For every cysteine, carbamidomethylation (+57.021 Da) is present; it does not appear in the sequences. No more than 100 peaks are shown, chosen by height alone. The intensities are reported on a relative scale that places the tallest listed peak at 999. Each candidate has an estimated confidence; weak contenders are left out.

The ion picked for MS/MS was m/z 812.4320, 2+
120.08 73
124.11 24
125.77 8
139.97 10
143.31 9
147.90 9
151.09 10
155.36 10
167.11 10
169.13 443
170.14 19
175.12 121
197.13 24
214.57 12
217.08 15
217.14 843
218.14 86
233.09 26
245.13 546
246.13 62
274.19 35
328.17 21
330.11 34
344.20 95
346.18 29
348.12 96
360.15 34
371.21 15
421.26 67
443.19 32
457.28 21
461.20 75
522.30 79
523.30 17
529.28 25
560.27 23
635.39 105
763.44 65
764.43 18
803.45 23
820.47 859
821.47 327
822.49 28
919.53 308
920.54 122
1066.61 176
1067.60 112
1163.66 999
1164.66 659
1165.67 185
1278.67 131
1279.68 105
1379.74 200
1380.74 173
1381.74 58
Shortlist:
* IMTDPFVGQLTFVR (prob. 99%)
Mods: none; Molecular formula: C75H118N18O20S; Precursor mass error: +0.2 ppm; Source protein: Elongation factor G (fusA, P56002); Protein positions: 316-329; Taxon: Helicobacter pylori; Observed mass: 1622.849 Da; Order not shown by the fragments: I1-M2
Marked peaks: Imm-F at 120.08; y1 at 175.12; TD internal at 217.08; a2 at 217.14; a2+i at 218.14; MT internal at 233.09; b2 at 245.13; b2+i at 246.13; y2 at 274.19; b3-H2O at 328.17; MTD-H2O internal at 330.11; PFV internal at 344.20; b3 at 346.18; MTD internal at 348.12; DPF internal at 360.15; y3 at 421.26; b4-H2O at 443.19; b4 at 461.20; y4 at 522.30; y4+i at 523.30; PFVGQ internal at 529.28; y5 at 635.39; y6 at 763.44; y7-NH3 at 803.45; y7 at 820.47; y7+i at 821.47; y8 at 919.53; y8+i at 920.54; y9 at 1066.61; y9+i at 1067.60; y10 at 1163.66; y10+i at 1164.66; y11 at 1278.67; y11+i at 1279.68; y12 at 1379.74; y12+i at 1380.74; y12+2i at 1381.74

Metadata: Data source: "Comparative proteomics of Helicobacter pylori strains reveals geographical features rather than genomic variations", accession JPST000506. Sample details: organism: Helicobacter pylori. Proteins were proteolysed with trypsin.